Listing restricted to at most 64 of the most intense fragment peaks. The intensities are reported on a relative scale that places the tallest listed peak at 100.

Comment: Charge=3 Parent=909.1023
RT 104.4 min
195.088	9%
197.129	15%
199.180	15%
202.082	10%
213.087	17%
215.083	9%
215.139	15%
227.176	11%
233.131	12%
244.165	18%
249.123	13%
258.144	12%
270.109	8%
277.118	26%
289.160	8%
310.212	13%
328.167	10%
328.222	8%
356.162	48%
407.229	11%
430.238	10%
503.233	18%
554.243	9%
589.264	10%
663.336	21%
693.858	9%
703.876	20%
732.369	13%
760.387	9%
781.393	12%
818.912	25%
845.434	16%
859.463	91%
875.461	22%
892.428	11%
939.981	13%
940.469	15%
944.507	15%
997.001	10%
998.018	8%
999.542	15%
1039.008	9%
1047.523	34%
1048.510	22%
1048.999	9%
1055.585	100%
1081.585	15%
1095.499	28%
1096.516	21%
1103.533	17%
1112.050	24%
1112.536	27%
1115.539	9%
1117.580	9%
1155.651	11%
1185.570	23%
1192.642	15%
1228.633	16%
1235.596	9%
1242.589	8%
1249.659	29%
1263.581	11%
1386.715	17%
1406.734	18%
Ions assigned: no ion series assigned
Likeliest peptide: unassigned

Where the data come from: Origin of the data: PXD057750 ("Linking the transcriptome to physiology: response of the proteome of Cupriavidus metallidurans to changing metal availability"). This sample is of Cupriavidus metallidurans CH34 origin. Experimental condition: medium: Tris-buffered mineral salt medium with sodium gluconate. Digested with trypsin. Recorded with HCD fragmentation (instrument: Orbitrap Exploris 480).